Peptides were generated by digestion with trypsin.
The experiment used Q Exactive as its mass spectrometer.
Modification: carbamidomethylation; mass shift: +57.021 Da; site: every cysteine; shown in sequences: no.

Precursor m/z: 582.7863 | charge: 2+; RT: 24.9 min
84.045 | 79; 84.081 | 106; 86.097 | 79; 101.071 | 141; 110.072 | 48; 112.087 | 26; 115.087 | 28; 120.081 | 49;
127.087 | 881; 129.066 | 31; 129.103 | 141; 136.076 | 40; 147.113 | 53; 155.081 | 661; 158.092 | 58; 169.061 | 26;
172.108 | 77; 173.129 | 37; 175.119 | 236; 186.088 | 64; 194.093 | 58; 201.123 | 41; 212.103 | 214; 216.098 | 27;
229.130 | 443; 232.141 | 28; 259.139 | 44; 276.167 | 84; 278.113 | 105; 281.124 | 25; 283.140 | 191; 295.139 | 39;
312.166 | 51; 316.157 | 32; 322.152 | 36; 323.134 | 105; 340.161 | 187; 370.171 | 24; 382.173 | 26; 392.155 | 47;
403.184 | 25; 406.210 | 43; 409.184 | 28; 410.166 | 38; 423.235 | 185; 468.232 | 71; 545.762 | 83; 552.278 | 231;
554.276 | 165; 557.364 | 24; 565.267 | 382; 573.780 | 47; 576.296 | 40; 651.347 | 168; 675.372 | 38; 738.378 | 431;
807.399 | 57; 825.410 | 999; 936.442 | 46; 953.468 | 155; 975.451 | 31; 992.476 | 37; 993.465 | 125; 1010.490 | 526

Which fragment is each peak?
E-H2O immonium: 84.045
Q immonium: 101.071
R-NH3 immonium: 112.087
F immonium: 120.081
a2+: 127.087
b2+: 155.081
y1-NH3+: 158.092
y1+: 175.119
int GQ: 186.088
b3-H2O+: 194.093
b3+: 212.103
int QS: 216.098
y2-NH3+: 259.139
y2+: 276.167
int PGQ: 283.140
a4+: 312.166
b4-H2O+: 322.152
b4-NH3+: 323.134
b4+: 340.161
int PGQS: 370.171
int SSVE: 403.184
y3-NH3+: 406.210
b5-H2O+: 409.184
b5-NH3+: 410.166
y3+: 423.235
y8-H2O++: 468.232
y10-NH3++: 545.762
y4+: 552.278
y10++: 554.276
prec-H2O++: 573.780
y5+: 651.347
y6+: 738.378
y7-H2O+: 807.399
y7+: 825.410
y8-NH3+: 936.442
y8+: 953.468
y9-H2O+: 992.476
y9-NH3+: 993.465
y9+: 1010.490

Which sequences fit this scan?
GPGQSSVEFTR
Probability: 0.99